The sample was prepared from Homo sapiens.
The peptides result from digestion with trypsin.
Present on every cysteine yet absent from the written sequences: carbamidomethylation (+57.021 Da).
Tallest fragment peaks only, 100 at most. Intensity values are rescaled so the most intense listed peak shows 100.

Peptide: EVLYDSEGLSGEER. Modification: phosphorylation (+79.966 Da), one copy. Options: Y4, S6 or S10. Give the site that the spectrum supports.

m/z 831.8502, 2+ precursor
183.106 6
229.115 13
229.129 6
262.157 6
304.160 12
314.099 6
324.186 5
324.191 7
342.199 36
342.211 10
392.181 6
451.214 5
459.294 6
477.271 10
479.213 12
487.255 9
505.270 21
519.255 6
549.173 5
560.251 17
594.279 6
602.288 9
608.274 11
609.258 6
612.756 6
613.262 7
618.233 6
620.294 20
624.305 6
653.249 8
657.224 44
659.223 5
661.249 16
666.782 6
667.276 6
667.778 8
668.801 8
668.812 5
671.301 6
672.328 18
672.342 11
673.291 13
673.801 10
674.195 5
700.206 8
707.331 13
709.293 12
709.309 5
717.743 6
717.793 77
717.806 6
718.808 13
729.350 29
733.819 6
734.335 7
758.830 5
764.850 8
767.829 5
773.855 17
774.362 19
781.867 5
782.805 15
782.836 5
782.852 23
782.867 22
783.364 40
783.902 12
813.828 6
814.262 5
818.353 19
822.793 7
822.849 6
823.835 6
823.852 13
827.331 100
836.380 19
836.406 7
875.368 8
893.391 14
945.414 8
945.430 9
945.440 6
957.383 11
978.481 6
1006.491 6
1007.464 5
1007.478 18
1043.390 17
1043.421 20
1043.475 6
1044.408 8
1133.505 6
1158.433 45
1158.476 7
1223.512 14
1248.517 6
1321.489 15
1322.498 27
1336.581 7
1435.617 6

With the modification at S10, the peptide reads EVLYDSEGLS(ph)GEER. y5 at 657.224, y7 at 827.331 and b7 at 836.380 can be explained by S10 but not by S6. On the basis of y5 at 657.224, y7 at 827.331 and y10 at 1158.433, the site that fits is S10, not Y4.

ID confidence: 99%
Peak labels: 229.12 b2, 304.16 y2, 324.19 b3-H2O, 342.20 b3, 392.18 int LYD, 477.27 a4, 479.21 int LYDS, 487.26 b4-H2O, 505.27 b4, 602.29 b5-H2O, 620.29 b5, 657.22 y5, 661.25 y11^2+, 668.80 y12-H3PO4^2+, 672.33 y6-H3PO4, 707.33 b6, 709.29 y12-NH3^2+, 717.79 y12^2+, 729.35 y7-H3PO4, 782.87 p-H3PO4^2+, 783.36 p-H3PO4^2+ isotope, 818.35 b7-H2O, 822.85 p-H2O^2+, 827.33 y7, 836.38 b7, 875.37 b8-H2O, 893.39 b8, 945.43 y9-H3PO4, 978.48 a9, 1006.49 b9, 1043.39 y9, 1158.43 y10, 1223.51 y11-H3PO4, 1321.49 y11, 1336.58 y12-H3PO4